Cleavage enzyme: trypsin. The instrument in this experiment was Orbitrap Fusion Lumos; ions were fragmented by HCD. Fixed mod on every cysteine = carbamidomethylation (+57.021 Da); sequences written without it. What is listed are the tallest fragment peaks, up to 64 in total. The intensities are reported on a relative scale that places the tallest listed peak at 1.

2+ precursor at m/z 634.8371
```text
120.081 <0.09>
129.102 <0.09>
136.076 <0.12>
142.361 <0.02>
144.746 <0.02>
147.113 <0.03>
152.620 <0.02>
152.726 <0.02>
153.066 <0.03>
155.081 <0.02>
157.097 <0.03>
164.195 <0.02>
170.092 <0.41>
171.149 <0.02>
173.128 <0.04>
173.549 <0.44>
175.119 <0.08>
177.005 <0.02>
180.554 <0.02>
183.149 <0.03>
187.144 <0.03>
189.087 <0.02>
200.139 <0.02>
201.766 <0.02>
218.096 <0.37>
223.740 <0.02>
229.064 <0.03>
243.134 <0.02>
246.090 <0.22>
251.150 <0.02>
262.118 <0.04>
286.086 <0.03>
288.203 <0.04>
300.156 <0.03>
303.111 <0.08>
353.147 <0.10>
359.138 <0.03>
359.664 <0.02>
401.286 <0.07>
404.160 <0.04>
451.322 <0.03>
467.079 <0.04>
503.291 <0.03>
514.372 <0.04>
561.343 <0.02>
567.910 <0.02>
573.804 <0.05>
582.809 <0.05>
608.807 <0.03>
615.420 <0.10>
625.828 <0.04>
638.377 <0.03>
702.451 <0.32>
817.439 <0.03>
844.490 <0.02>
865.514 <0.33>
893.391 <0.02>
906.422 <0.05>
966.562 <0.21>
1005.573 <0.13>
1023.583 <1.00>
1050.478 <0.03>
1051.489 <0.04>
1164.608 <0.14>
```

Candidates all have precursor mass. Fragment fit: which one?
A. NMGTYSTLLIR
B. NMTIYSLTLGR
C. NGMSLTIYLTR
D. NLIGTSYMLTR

(A)

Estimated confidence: 0.99
Fragment annotation:
| m/z | ion |
|---|---|
| 136.076 | imm. Y |
| 175.119 | y1 |
| 189.087 | int ST |
| 218.096 | a2 |
| 229.064 | b2-NH3 |
| 246.090 | b2 |
| 286.086 | b3-NH3 |
| 288.203 | y2 |
| 303.111 | b3 |
| 401.286 | y3 |
| 404.160 | b4 |
| 503.291 | y9-H2O++ |
| 514.372 | y4 |
| 615.420 | y5 |
| 625.828 | p-H2O++ |
| 702.451 | y6 |
| 865.514 | y7 |
| 966.562 | y8 |
| 1005.573 | y9-H2O |
| 1023.583 | y9 |